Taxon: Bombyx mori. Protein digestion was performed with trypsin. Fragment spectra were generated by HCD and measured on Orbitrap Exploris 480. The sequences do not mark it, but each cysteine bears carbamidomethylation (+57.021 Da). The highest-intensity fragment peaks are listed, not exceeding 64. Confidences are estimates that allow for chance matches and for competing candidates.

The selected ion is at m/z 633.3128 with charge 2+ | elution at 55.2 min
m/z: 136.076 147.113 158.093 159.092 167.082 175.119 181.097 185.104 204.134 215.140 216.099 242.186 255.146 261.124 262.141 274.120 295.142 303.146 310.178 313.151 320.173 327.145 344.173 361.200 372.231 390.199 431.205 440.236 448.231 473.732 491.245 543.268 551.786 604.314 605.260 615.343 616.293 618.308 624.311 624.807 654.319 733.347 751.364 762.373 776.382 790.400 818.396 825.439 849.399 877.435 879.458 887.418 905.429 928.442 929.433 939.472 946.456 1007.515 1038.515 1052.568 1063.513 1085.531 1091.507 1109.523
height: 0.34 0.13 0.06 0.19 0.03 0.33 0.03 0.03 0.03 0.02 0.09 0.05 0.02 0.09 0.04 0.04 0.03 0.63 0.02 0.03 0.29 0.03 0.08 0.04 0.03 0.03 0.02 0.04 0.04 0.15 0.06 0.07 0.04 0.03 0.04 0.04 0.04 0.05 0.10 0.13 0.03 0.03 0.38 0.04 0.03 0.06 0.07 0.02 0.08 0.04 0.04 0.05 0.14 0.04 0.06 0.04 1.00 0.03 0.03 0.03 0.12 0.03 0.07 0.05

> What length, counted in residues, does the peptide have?
Length: 9 residues.

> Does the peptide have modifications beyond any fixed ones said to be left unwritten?
No.

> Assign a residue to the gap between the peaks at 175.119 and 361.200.
The difference is 186.081, which corresponds to tryptophan (W), residue mass 186.079.

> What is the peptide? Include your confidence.
YRPSQWSWR
P(correct): 0.99

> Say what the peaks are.
946.46 -> y7, 303.15 -> b2-NH3, 136.08 -> immonium Y, 175.12 -> y1, 320.17 -> b2, 159.09 -> immonium W, 473.73 -> y7(2+), 905.43 -> b7, 624.81 -> precursor-NH3(2+), 1063.51 -> a8, 624.31 -> precursor-H2O(2+), 216.10 -> int(SQ), 849.40 -> y6, 344.17 -> y2-NH3, 1091.51 -> b8, 543.27 -> y8-NH3(2+), 818.40 -> b6, 158.09 -> y1-NH3, 790.40 -> a6, 929.43 -> y7-NH3, 887.42 -> b7-H2O, 877.44 -> a7, 762.37 -> y5, 928.44 -> y7-H2O, 551.79 -> y8(2+), 361.20 -> y2, 448.23 -> y3, 274.12 -> int(WS), 1085.53 -> y8-NH3, 313.15 -> int(PSQ), 295.14 -> int(PSQ-H2O), 431.21 -> y3-NH3